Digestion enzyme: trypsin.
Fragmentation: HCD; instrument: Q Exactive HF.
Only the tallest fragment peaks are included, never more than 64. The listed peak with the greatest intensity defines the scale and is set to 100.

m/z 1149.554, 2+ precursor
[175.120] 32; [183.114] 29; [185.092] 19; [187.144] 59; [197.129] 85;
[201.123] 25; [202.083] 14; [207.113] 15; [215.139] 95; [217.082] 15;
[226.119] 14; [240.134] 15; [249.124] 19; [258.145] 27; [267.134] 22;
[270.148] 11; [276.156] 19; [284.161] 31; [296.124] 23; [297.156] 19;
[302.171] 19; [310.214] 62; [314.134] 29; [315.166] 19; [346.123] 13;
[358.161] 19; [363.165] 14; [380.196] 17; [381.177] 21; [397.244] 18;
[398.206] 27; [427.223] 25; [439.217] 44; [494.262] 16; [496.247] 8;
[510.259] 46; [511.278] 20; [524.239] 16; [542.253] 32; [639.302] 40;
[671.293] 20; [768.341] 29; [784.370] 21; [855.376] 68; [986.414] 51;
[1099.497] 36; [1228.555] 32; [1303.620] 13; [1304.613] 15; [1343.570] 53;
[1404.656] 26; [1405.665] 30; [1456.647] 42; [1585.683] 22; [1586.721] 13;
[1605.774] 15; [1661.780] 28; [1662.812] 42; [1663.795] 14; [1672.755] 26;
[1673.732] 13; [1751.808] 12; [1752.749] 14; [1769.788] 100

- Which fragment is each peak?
  1769.79 [y15], 215.14 [b2], 197.13 [b2-H2O], 855.38 [y7], 310.21 [b3-H2O], 187.14 [a2], 1343.57 [y11], 986.41 [y8], 510.26 [y4], 439.22 [y3], 1456.65 [y12], 639.30 [y5], 1099.50 [y9], 1228.56 [y10], 284.16 [int. TLS-H2O], 314.13 [int. PSE], 183.11 [int. LS-H2O], 768.34 [y6], 258.15 [y2-H2O], 1672.76 [y14], 201.12 [int. LS], 427.22 [int. PSEL], 296.12 [int. PSE-H2O], 1585.68 [y13], 671.29 [int. PSELDE], 276.16 [y2], 297.16 [int. LSN-H2O], 302.17 [int. TLS], 185.09 [int. PS], 315.17 [int. LSN], 358.16 [int. ELD], 397.24 [b4-H2O], 217.08 [int. SE], 1752.75 [y15-NH3], 202.08 [int. SN], 346.12 [int. SEE]

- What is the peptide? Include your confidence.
  ITLSNPSELDELMSEEAYEK [0.99]

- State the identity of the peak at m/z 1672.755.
  mz=1672.755; ion=y14; description=the last 14 residues (SELDELMSEEAYEK), charge 1+

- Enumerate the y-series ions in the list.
  y2, y3, y4, y5, y6, y7, y8, y9, y10, y11, y12, y13, y14 and y15.

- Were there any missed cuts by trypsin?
  None present.

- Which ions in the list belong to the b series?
  b2.